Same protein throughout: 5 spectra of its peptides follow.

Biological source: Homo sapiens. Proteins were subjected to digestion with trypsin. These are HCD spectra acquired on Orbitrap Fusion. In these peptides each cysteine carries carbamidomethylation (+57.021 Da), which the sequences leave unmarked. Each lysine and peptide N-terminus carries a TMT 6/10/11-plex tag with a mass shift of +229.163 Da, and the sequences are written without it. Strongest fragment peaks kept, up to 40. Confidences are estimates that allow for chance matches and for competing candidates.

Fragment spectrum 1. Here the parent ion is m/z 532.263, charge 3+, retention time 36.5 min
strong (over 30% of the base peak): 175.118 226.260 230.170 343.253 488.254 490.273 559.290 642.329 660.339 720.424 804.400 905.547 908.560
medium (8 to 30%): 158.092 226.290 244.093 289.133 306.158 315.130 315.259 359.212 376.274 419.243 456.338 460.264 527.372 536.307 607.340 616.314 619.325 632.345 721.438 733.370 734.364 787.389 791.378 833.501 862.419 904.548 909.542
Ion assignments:
* 175.118 = y1 +R
* 306.158 = y2 +M
* 419.243 = y3 +L
* 619.325 = y5 +EA
* 733.370 = y6 +N
* 804.400 = y7 +A
* 359.212 = b1 +E
* 488.254 = b2 +E
* 559.290 = b3 +A
* 660.339 = b4 +T
* 791.378 = b5 +M
* 862.419 = b6 +A
* 158.092 = y1-NH3
* 289.133 = y2-NH3
* 642.329 = b4-H2O
* 460.264 = a2
* 632.345 = a4
* 244.093 = internal NE
* 315.130 = internal ANE
* 230.170 = cleaved tag
First choice: EEATMANEALMR
Chance of being right: 0.99

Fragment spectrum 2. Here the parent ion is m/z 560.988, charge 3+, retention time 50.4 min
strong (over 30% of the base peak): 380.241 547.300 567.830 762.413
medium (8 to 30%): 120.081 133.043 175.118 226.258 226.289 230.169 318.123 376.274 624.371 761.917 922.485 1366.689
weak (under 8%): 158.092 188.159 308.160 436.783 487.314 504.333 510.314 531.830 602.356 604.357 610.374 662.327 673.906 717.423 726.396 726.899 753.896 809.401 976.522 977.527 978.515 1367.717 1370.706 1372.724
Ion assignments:
* 175.118 = y1 +R
* 547.300 = y4 +LVC
* 662.327 = y5 +D
* 809.401 = y6 +F
* 922.485 = y7 +L
* 380.241 = b3²⁺ +GKD
* 436.783 = b4²⁺ +L
* 510.314 = b5²⁺ +F
* 567.830 = b6²⁺ +D
* 624.371 = b7²⁺ +L
* 673.906 = b8²⁺ +V
* 158.092 = y1-NH3
* 318.123 = y2-NH3
* 120.081 = F immonium
* 133.043 = C(cam) immonium
* 230.169 = cleaved tag
First choice: GKDLFDLVCR
Chance of being right: 0.99

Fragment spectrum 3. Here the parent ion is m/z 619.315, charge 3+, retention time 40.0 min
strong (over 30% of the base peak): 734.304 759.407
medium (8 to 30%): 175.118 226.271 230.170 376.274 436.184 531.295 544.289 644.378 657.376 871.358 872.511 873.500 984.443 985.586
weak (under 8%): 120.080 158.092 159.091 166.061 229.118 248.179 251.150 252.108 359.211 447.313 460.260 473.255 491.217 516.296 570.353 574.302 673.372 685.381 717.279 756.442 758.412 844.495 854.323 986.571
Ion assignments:
* 175.118 = y1 +R
* 491.217 = y4 +NSD
* 734.304 = y6 +NE
* 871.358 = y7 +H
* 436.184 = y7²⁺
* 984.443 = y8 +L
* 359.211 = b1 +E
* 460.260 = b2 +T
* 531.295 = b3 +A
* 644.378 = b4 +L
* 759.407 = b5 +D
* 158.092 = y1-NH3
* 717.279 = y6-NH3
* 229.118 = internal LD
* 251.150 = internal LH
* 252.108 = internal HN
* 230.170 = cleaved tag
First choice: ETALDILHNENSDR
Chance of being right: 0.99

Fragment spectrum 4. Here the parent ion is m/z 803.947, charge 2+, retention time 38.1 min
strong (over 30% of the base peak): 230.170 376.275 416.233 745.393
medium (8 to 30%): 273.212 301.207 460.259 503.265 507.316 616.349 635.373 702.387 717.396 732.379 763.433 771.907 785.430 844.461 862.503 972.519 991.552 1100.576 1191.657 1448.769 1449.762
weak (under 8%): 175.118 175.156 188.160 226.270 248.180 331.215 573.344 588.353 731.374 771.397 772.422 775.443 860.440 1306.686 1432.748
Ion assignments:
* 376.275 = y1 +K
* 507.316 = y2 +M
* 635.373 = y3 +Q
* 763.433 = y4 +Q
* 862.503 = y5 +V
* 991.552 = y6 +E
* 1191.657 = y8 +SL
* 1306.686 = y9 +D
* 301.207 = b1 +A
* 416.233 = b2 +D
* 503.265 = b3 +S
* 616.349 = b4 +L
* 745.393 = b5 +E
* 844.461 = b6 +V
* 972.519 = b7 +Q
* 1100.576 = b8 +Q
* 273.212 = a1
* 588.353 = a4
* 717.396 = a5
* 230.170 = cleaved tag
First choice: ADSLEVQQMK
Chance of being right: 0.99

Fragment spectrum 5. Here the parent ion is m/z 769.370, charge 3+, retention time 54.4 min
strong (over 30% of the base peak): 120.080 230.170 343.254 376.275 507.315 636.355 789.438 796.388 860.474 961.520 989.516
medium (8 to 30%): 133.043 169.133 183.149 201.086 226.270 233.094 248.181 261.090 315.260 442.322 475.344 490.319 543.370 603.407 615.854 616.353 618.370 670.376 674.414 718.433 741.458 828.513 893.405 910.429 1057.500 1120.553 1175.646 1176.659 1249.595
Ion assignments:
* 376.275 = y1 +K
* 507.315 = y2 +M
* 636.355 = y3 +E
* 796.388 = y4 +C
* 910.429 = y5 +N
* 1057.500 = y6 +F
* 343.254 = b1 +I
* 442.322 = b2 +V
* 543.370 = b3 +T
* 674.414 = b4 +M
* 789.438 = b5 +D
* 860.474 = b6 +A
* 989.516 = b7 +E
* 1120.553 = b8 +M
* 1249.595 = b9 +E
* 893.405 = y5-NH3
* 315.260 = a1
* 961.520 = a7
* 201.086 = internal AE
* 233.094 = internal TM
* 261.090 = internal EM
* 120.080 = F immonium
* 133.043 = C(cam) immonium
* 230.170 = cleaved tag
First choice: IVTMDAEMEFNCEMK
Chance of being right: 0.99

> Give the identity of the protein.
Merlin (NF2, P35240).

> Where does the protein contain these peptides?
IVTMDAEMEFNCEMK (26-40), GKDLFDLVCR (43-52), ADSLEVQQMK (313-322), EEATMANEALMR (365-376), ETALDILHNENSDR (555-568).

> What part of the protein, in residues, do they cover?
The coverage comes to 61 of 595 residues, or 10%.